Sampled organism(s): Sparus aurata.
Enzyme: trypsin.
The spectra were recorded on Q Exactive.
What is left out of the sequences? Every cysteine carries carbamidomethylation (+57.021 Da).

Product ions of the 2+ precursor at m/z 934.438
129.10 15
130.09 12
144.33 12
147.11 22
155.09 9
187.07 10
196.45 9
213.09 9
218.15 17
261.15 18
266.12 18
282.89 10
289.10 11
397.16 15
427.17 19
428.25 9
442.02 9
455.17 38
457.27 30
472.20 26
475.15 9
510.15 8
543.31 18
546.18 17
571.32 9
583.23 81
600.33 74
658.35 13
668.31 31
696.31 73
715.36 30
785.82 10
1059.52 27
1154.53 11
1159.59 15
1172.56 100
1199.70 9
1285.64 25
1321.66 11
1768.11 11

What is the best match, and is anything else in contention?
GEMHQIPTMQN[Deamidated]GPDLAK [0.99]

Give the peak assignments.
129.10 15 y(1)-H2O
130.09 12 y(1)-NH3
144.33 12 none
147.11 22 y(1)
155.09 9 none
187.07 10 b(2)
196.45 9 none
213.09 9 int. PD
218.15 17 y(2)
261.15 18 none
266.12 18 int. HQ
282.89 10 none
289.10 11 none
397.16 15 int. MHQ
427.17 19 a(4)
428.25 9 y(4)-H2O
442.02 9 none
455.17 38 b(4)
457.27 30 none
472.20 26 none
475.15 9 none
510.15 8 none
543.31 18 y(5)
546.18 17 none
571.32 9 none
583.23 81 b(5)
600.33 74 y(6)
658.35 13 none
668.31 31 a(6)
696.31 73 b(6)
715.36 30 y(7)
785.82 10 none
1059.52 27 none
1154.53 11 none
1159.59 15 none
1172.56 100 y(11)
1199.70 9 none
1285.64 25 y(12)
1321.66 11 none
1768.11 11 none